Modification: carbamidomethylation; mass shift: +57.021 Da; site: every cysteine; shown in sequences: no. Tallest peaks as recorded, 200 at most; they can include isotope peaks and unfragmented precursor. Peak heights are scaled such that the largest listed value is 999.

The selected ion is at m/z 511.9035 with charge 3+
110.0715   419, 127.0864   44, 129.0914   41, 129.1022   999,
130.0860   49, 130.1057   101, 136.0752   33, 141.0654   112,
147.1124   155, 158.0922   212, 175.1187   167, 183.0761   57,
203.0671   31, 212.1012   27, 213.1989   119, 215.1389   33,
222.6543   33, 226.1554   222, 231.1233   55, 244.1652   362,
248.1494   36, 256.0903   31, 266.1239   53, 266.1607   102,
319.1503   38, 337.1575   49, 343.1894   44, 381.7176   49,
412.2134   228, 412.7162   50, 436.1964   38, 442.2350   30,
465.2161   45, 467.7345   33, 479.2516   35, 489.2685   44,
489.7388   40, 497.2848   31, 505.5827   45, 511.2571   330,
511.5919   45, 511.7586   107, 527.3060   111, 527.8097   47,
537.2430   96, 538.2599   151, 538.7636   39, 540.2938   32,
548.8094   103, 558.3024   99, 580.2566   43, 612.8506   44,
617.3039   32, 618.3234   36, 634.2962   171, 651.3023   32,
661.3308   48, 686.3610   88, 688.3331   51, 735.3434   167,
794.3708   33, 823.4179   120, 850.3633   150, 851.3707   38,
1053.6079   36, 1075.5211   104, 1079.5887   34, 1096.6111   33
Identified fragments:
175.1187	y1 +R
436.1964	y3 +TC
537.2430	y4 +T
634.2962	y5 +P
735.3434	y6 +T
850.3633	y7 +D
489.7388	y8^2 +K
1075.5211	y9 +P
538.2599	y9^2
617.3039	y11^2 +SA
158.0922	a2
538.7636	y9^2 isotope
851.3707	y7 isotope
ID: NADSAPKDTPTTCR
Estimated confidence: 0.99
PTMs: only the fixed ones
Formula: C60H100N20O25S
Calculated monoisotopic mass: 1532.6889 Da
Matched intensity: 21%
Cleavages seen: 9 of 13
Source protein: UDP-N-acetylglucosamine diphosphorylase (DPMN_012763, A0A9D4N328)
Residues: 438-451
Observed mass: 1532.689 Da
Order not shown by the fragments: N1-D3, S4-A5, T12-C13

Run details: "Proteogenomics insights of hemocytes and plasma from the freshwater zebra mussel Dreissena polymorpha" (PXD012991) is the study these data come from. Material from Dreissena polymorpha was analysed. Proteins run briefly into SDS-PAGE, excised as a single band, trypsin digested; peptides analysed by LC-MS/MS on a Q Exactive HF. The proteins were cleaved with trypsin.